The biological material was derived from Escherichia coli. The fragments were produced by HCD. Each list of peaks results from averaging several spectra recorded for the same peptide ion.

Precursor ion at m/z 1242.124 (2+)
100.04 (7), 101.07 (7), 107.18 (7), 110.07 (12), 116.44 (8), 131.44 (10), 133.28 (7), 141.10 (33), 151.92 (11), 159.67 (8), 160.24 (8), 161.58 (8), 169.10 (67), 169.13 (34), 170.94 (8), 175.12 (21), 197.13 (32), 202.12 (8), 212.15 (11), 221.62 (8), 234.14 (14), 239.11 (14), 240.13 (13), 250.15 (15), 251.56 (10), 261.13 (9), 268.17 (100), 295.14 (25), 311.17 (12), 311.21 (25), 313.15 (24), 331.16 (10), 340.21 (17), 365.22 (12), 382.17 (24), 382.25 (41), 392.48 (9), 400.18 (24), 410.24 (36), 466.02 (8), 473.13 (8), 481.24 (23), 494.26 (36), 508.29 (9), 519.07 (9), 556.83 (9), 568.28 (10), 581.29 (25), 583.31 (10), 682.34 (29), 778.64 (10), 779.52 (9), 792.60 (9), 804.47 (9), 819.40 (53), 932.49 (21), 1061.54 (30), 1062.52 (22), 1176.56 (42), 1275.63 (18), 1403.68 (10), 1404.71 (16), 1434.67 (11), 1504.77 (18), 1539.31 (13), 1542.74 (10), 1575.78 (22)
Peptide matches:
  APVAAPSQSVATGAVN(deam)EIHTSPYSK (secure)
Modified residues: deamidation on N16; Calculated mass: 2482.2340 Da; Intensity explained: 67%; From protein: Sulfite reductase [NADPH] flavoprotein alpha-component (cysJ, P38038); Position in protein: 209-233; Residues whose order the peaks leave open: A1-P2, P6-V10, A11-T12, G13-A14, P22-Y23, S24-K25
Annotated peaks:
110.07,imm H
141.10,a(2)
169.10,b(2)
169.13,int(PV-28)
197.13,int(PV)
234.14,y(2)
239.11,int(HT)
240.13,int(AAP)
250.15,b(3)-18
261.13,int(PY)
268.17,b(3)
295.14,int(PSQ-18)
313.15,int(PSQ)
382.25,a(5)
400.18,int(PSQS)
410.24,b(5)
481.24,int(EIHT)
494.26,y(4)
581.29,y(5)
682.34,y(6)
819.40,y(7)
932.49,y(8)
1061.54,y(9)
1062.52,y(9) isotope
1176.56,y(10)
1275.63,y(11)
1403.68,y(13)
1404.71,b(16)-18
1575.78,y(15)